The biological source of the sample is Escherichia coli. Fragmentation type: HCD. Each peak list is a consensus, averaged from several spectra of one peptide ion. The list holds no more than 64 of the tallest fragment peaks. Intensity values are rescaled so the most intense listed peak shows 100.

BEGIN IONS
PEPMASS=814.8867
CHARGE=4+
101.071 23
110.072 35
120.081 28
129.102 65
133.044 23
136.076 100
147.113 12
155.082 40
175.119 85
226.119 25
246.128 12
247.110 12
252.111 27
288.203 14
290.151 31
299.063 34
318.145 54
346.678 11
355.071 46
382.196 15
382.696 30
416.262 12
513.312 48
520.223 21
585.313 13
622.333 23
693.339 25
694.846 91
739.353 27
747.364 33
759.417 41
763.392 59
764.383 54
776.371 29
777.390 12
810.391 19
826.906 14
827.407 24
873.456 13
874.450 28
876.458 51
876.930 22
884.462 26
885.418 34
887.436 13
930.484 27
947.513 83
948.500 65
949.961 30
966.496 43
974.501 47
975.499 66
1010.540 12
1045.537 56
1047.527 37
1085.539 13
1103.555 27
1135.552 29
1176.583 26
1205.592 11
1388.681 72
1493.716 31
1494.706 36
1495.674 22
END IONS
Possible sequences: {"AKAEQAGDNLSC[+57.0215]IM[+15.9949]VTYPSTHGVYEETIR": 0.90}
PTMs: carbamidomethylation on C12 and oxidation on M14 | Chemical formula: C138H218N38O49S2 | Taxon: Escherichia coli | Order not fixed by the main ion series: A1-A3, E4-N9, L10-S11, C12-I13, P18-T20, G22-V23, Y24-T27
Matched peaks:
101.071 → imm Q
110.072 → imm H
133.044 → imm C(cam)
136.076 → imm Y
175.119 → y1
288.203 → y2
382.196 → b4-H2O
520.223 → C[+57.0215]IM[+15.9949]V internal
694.846 → y12 2+
764.383 → b21 3+
776.371 → y13 2+
810.391 → y6
826.906 → y14 2+
827.407 → y14 2+ iso1
876.458 → y15 2+
885.418 → b9
948.500 → y8-H2O
949.961 → y16 2+
966.496 → y8
1085.539 → b11
1103.555 → y9
1388.681 → y12
1493.716 → y26 2+